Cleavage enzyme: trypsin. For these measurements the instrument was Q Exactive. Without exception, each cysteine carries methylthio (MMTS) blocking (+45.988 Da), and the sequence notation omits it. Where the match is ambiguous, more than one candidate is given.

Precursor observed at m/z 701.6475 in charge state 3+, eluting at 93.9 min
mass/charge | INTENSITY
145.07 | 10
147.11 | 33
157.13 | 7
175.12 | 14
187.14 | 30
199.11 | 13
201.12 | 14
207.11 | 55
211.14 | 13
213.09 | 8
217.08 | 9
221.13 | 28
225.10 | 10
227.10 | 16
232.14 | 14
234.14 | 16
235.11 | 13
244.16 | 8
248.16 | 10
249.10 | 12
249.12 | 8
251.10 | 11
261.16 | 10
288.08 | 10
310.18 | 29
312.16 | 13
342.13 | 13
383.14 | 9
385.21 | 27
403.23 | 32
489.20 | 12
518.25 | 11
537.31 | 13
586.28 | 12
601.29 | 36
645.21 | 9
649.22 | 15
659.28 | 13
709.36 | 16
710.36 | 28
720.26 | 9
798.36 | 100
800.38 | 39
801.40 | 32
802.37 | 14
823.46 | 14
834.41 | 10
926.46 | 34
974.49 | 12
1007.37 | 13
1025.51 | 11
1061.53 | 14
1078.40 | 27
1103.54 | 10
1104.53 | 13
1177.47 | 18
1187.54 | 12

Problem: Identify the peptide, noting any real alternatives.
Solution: {"SFQHCATADAVKPDEFYK": "very strong, 99%"}

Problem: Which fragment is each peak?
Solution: 147.11 = y1 +K, 310.18 = y2 +Y, 586.28 = y4 +EF, 798.36 = y6 +PD, 926.46 = y7 +K, 235.11 = b2 +SF, 649.22 = b5 +QHC, 720.26 = b6 +A, 1007.37 = b9 +TAD, 1078.40 = b10 +A, 1177.47 = b11 +V, 207.11 = a2, 342.13 = int. PDE, 489.20 = int. PDEF